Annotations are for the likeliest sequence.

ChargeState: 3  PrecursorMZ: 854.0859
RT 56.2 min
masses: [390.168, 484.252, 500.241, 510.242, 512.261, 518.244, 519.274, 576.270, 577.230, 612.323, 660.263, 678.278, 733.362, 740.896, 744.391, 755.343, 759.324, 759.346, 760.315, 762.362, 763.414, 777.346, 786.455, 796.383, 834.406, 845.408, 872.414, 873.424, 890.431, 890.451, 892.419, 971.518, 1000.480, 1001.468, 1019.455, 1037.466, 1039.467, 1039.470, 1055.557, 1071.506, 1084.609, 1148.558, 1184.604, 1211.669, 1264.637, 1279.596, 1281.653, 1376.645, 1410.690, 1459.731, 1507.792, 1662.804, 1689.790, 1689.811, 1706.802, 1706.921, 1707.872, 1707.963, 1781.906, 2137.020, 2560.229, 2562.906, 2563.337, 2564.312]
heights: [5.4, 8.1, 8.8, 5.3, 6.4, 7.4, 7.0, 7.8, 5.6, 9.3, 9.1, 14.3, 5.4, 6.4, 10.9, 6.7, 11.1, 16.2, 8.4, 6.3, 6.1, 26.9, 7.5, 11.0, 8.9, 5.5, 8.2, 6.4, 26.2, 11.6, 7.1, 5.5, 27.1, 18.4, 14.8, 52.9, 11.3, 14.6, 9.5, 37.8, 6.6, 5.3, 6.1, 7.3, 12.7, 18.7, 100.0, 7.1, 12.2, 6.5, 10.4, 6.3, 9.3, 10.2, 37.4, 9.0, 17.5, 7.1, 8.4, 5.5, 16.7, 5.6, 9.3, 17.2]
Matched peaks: [(390.17, "M(ox)IE internal"), (519.27, "y5"), (577.23, "b5"), (660.26, "b6-H2O"), (678.28, "b6"), (760.32, "b7-NH3"), (777.35, "b7"), (796.38, "y7"), (872.41, "b8-H2O"), (873.42, "b8-H2O M+1"), (890.43, "b8"), (1000.48, "y9"), (1019.46, "b9-H2O"), (1037.47, "b9"), (1071.51, "y10"), (1184.60, "y11"), (1264.64, "y12-NH3"), (1279.60, "b11"), (1281.65, "y12"), (1376.65, "b12"), (1410.69, "y13"), (1689.81, "b15-H2O"), (2560.23, "p")]
Interpretation: MQTTDTVLM(ox)IEPIAFGYNAETAK (very strong, 99%)
Modified residues: oxidation on M9
Calculated mass: 2559.2237 Da
Bond coverage: 12 of 22
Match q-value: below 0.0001
Residues whose order the peaks leave open: M1-D5, F15-G16, Y17-N18, A19-K23

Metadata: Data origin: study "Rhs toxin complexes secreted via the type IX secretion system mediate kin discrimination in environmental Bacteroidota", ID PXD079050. The sample is from Chryseobacterium nematophagum. The sample: material: culture supernatant (secreted proteins); time: overnight culture; extract: TCA precipitation. The protease here was trypsin. The spectra were recorded on timsTOF HT.